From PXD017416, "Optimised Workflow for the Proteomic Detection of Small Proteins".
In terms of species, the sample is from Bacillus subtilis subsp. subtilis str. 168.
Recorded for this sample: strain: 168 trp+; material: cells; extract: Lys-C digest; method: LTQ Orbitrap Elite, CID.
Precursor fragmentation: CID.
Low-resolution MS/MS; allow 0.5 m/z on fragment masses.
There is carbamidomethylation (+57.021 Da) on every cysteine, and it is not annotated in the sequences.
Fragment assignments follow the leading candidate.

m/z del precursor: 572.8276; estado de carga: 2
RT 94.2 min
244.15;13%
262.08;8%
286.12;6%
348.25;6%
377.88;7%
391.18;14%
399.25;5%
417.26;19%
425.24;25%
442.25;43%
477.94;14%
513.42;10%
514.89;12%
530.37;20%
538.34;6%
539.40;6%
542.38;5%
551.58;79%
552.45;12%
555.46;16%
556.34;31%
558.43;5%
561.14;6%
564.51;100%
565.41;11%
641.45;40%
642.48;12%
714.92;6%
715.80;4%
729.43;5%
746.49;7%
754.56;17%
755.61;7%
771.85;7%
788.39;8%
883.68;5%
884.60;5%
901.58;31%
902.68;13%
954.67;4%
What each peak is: [(513.42, "y4"), (641.45, "y6"), (754.56, "y7"), (377.88, "y7(2+)"), (442.25, "y8(2+)"), (954.67, "y9"), (477.94, "y9(2+)"), (262.08, "b2"), (391.18, "b3"), (788.39, "b7"), (901.58, "b8"), (884.60, "b8-NH3"), (244.15, "y2 or b2-H2O"), (642.48, "y6 isotope"), (755.61, "y7 isotope"), (902.68, "b8 isotope")]
Proposed peptide: [Carbamyl]-FAELGARIPK (prob. 0.90)
Chemical formula: C52H85N15O14
Calculated monoisotopic mass: 1143.6400 Da
Precursor mass error: +0.5 ppm
Source protein: ATP-dependent zinc metalloprotease FtsH (ftsH, P37476)
Order taken from the database: G5-A6, P9-K10